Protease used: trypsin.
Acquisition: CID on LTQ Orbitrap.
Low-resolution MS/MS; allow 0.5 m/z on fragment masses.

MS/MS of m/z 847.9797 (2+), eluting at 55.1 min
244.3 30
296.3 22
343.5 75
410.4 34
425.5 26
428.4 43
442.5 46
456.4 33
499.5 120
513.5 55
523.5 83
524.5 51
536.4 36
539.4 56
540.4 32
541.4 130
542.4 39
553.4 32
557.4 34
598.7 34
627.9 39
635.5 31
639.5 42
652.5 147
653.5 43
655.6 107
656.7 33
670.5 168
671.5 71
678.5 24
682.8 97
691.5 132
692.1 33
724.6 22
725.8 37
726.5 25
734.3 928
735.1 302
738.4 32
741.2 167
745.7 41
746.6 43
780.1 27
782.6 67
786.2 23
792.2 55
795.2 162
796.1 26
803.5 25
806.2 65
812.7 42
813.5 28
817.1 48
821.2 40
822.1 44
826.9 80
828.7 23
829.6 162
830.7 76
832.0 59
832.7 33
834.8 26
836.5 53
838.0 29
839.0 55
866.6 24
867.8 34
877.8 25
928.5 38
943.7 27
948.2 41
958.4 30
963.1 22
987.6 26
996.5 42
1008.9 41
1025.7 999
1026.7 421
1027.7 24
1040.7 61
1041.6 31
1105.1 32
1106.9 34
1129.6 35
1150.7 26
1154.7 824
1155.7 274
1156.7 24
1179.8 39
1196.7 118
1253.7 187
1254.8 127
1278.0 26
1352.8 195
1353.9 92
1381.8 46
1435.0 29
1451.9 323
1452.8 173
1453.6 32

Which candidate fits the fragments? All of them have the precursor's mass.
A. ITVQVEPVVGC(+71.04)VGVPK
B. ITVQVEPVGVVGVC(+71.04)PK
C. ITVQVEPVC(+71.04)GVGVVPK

Candidate C. In terms of matched b and y ions, the counts are 19 for A, 16 for B and 22 for C.

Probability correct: 90%
Explained peaks: 244.3 y2+ | 296.3 b3-H2O+ | 499.5 y5+ | 523.5 b5-H2O+ | 541.4 b5+ | 542.4 b5+ isotope | 652.5 b6-H2O+ | 655.6 y7+ | 656.7 y7+ isotope | 670.5 b6+ | 671.5 b6+ isotope | 691.5 y13++ | 741.2 y14++ | 829.6 y8+ | 830.7 y8+ isotope | 866.6 b8+ | 1025.7 y10+ | 1026.7 y10+ isotope | 1040.7 b9+ | 1041.6 b9+ isotope | 1154.7 y11+ | 1155.7 y11+ isotope | 1196.7 b11+ | 1253.7 y12+ or b12+ | 1352.8 b13+ | 1353.9 b13+ isotope | 1381.8 y13+ | 1451.9 b14+ | 1452.8 b14+ isotope